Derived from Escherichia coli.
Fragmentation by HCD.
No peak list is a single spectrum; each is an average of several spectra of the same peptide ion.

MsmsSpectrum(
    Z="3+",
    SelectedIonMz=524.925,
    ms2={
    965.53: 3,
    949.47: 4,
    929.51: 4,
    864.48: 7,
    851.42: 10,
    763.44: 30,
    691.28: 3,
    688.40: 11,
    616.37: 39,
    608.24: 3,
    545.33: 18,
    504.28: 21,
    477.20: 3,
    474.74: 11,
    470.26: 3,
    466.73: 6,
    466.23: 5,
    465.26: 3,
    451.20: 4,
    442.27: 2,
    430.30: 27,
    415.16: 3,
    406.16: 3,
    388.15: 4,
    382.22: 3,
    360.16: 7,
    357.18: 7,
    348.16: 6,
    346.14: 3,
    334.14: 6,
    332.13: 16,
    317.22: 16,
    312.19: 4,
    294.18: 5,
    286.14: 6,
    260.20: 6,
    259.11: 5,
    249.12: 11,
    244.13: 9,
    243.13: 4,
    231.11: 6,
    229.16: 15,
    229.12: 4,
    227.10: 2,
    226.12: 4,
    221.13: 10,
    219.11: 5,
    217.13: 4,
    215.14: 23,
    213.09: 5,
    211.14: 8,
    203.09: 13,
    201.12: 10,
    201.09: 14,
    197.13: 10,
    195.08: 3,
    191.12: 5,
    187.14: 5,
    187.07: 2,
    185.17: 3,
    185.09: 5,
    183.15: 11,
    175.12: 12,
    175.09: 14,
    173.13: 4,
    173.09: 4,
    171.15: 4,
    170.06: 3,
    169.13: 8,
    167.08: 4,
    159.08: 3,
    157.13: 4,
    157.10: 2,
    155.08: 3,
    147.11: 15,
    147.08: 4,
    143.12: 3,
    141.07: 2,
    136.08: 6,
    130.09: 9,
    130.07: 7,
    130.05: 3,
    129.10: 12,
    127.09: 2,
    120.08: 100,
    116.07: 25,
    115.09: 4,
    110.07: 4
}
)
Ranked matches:
#1 MAEFETTFADLGLK - 99%
Modifications: none
Share of listed intensity explained: 58%
Bonds covered: 11 of 13
Protein match: ATP-dependent RNA helicase DeaD (deaD, P0A9P6)
Taxon: Escherichia coli
Fragment ions:
* 147.11 = y1
* 260.20 = y2
* 317.22 = y3
* 430.30 = y4
* 545.33 = y5
* 616.37 = y6
* 763.44 = y7
* 382.22 = y7++
* 864.48 = y8
* 965.53 = y9
* 203.09 = b2
* 332.13 = b3
* 608.24 = b5
* 129.10 = y1-H2O
* 130.09 = y1-NH3
* 691.28 = b6-H2O
* 175.09 = a2
* 159.08 = internal AD-CO
* 173.09 = internal AE-CO
* 187.07 = internal AD
* 191.12 = internal FA-CO
* 201.09 = internal AE
* 201.12 = internal DL-CO
* 219.11 = internal FA
* 221.13 = internal TF-CO
* 229.12 = internal DL
* 231.11 = internal TF-H2O
* 249.12 = internal TF
* 286.14 = internal DLG
* 334.14 = internal FAD
* 348.16 = internal AEF
* 357.18 = internal ADLG
* 388.15 = internal EFE-H2O
* 406.16 = internal EFE
* 477.20 = internal AEFE
* 120.08 = F immonium